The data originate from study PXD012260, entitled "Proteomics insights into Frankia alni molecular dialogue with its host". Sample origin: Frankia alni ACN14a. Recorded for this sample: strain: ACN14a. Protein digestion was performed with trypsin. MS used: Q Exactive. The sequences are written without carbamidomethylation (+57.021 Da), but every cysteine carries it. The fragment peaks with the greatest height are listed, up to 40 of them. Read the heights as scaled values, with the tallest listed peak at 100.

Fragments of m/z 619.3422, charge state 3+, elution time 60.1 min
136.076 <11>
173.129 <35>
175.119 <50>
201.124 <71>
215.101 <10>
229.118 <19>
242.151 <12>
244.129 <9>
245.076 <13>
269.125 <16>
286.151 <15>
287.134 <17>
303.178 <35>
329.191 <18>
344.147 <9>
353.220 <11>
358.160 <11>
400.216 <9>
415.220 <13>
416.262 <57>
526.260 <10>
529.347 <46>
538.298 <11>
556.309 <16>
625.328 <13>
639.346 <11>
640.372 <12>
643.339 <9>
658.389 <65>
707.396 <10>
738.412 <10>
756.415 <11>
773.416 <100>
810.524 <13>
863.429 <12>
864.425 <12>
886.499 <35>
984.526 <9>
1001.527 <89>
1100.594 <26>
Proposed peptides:
1) ASQLGVSLVDLDELLQR - 0.99
Error: -0.2 ppm; Cleavages seen: 13 of 16
Fragment assignments: [(173.129, "int. SL-CO"), (175.119, "y1"), (201.124, "int. SL"), (215.101, "int. VD"), (229.118, "int. DL"), (242.151, "int. QL"), (244.129, "int. GVS"), (245.076, "int. DE"), (269.125, "b3-H2O"), (286.151, "y2-NH3"), (287.134, "b3"), (303.178, "y2"), (344.147, "int. DLD"), (358.160, "int. LDE"), (400.216, "b4"), (415.220, "int. SLVD"), (416.262, "y3"), (529.347, "y4"), (538.298, "b6-H2O"), (556.309, "b6"), (625.328, "b7-H2O"), (640.372, "y5-H2O"), (643.339, "b7"), (658.389, "y5"), (738.412, "b8-H2O"), (773.416, "y6"), (886.499, "y7"), (1001.527, "y8"), (1100.594, "y9")]